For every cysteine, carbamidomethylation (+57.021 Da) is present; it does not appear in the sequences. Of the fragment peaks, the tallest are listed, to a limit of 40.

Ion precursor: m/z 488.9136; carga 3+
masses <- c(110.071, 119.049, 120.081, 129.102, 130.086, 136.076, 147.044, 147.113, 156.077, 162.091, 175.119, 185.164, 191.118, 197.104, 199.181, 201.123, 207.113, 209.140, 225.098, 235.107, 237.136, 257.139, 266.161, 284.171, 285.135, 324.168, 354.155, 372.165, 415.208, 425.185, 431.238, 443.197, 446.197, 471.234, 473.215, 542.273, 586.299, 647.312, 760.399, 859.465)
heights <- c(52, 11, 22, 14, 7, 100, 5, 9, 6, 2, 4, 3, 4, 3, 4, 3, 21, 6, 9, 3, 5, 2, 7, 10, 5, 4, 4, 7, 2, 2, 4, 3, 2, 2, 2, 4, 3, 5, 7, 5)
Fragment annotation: y1 (147.113), y2 (284.171), y3 (431.238), y5 (647.312), y6 (760.399), y7 (859.465), b2 (235.107), y1-H2O (129.102), y1-NH3 (130.086), y2-H2O (266.161), y4-H2O (542.273), a2 (207.113), internal SH-CO (197.104), internal IS (201.123), internal HV-CO (209.140), internal SH (225.098), internal HV (237.136), internal FH-CO (257.139), internal FH (285.135), internal SHV (324.168), internal FSH-H2O (354.155), internal FSH (372.165), internal FSHV (471.234), Imm-H (110.071), Imm-F (120.081), Imm-Y (136.076)
Ranked matches:
#1 YAFSHVISEFHK | 0.99
Formula: C70H97N17O18; Calculated monoisotopic mass: 1463.7197 Da; Precursor mass error: -0.5 ppm; Matched intensity: 86%; Protein: HECT-type E3 ubiquitin transferase (PF3D7_0826100, Q8IB94); Species: Plasmodium falciparum; Measured neutral mass: 1463.719 Da

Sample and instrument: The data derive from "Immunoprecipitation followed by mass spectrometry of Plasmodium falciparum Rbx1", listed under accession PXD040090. Species sampled: Plasmodium falciparum 3D7. The sample: genotype: episomal PfRbx1-myc expression; treatment: Myc-Trap immunoprecipitation; extract: anti-Myc immunoprecipitate eluate. The proteins had been digested by trypsin. Peptides were fragmented with HCD and the spectra were recorded on Q Exactive HF.